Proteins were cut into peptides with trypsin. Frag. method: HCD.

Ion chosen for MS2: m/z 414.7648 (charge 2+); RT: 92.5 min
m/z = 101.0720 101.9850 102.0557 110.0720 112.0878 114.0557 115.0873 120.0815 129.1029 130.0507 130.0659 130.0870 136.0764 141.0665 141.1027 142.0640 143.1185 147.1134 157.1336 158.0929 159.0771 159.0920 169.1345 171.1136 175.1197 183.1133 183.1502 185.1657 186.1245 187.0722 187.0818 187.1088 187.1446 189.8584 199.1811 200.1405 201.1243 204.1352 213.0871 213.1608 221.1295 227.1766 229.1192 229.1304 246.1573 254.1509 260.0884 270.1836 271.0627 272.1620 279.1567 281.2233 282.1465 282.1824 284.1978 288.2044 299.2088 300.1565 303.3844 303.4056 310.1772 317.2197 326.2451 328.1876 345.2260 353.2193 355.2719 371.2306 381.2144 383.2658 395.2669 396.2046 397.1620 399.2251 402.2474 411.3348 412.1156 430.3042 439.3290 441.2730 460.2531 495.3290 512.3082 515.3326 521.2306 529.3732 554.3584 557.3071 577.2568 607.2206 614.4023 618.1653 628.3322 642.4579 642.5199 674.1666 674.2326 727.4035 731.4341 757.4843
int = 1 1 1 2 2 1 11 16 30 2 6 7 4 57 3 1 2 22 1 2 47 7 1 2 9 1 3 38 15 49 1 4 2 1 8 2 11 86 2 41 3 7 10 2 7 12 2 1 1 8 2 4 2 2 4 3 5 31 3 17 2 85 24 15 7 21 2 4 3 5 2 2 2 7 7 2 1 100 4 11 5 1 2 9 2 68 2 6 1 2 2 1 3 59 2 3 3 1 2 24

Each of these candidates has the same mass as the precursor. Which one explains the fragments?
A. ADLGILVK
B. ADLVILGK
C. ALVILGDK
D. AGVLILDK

ADLVILGK, choice B. Totals of matched b and y ions: 6 for A, 11 for B, 3 for C and 2 for D.

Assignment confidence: 99%
Fragment assignments: 129.1029 y1-H2O | 130.0870 y1-NH3 | 143.1185 int LG-CO | 147.1134 y1 | 159.0771 a2 | 171.1136 int LG | 185.1657 int LV-CO | 186.1245 y2-H2O | 187.0722 b2 | 187.1088 y2-NH3 | 199.1811 int IL-CO | 201.1243 int DL-CO | 204.1352 y2 | 213.1608 int LV | 227.1766 int IL | 229.1192 int DL | 272.1620 a3 | 282.1465 b3-H2O | 284.1978 int ILG | 299.2088 y3-H2O | 300.1565 b3 | 317.2197 y3 | 326.2451 int LVI | 328.1876 int DLV | 371.2306 a4 | 381.2144 b4-H2O | 383.2658 int VILG | 399.2251 b4 | 430.3042 y4 | 439.3290 int LVIL | 441.2730 int DLVI | 512.3082 b5 | 529.3732 y5 | 642.4579 y6 | 757.4843 y7